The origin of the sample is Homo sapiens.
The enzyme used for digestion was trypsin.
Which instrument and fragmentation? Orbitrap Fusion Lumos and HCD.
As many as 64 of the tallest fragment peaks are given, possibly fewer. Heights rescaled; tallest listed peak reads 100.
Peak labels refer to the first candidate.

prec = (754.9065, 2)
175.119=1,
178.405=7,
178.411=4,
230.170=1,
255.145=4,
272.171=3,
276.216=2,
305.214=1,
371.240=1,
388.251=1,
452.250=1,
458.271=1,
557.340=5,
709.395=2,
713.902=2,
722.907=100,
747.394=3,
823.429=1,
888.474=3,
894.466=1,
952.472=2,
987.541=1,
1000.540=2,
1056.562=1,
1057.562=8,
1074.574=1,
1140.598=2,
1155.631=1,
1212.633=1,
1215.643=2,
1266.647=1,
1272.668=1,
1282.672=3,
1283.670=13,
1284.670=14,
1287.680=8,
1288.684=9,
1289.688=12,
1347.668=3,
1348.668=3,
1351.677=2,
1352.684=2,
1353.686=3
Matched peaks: 175.119: y1, 272.171: y2, 371.240: y3, 458.271: y4, 557.340: y5, 1000.540: y10, 1057.562: y11, 452.250: b1, 823.429: b6, 952.472: b7, 255.145: y2-NH3, 888.474: b7-CH4SO, 987.541: b8-CH4SO, 1074.574: b9-CH4SO, 722.907: p-CH4SO²⁺, 305.214: tag ion
Rank 1: [TMTpro]-M[Oxidation]GGGSIEVSVPR
Probability: 90%
Molecular formula: C57[13C]7H110N16[15N]2O21S | Matched intensity: 57% | Bonds covered: 8 of 11 | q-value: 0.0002 | Protein: Far upstream element-binding protein 3 (FUBP3, Q96I24) | Position in protein: 251-262 | Species: Homo sapiens | Neutral mass: 1507.798 Da | Residues the ladder does not order: G3-I6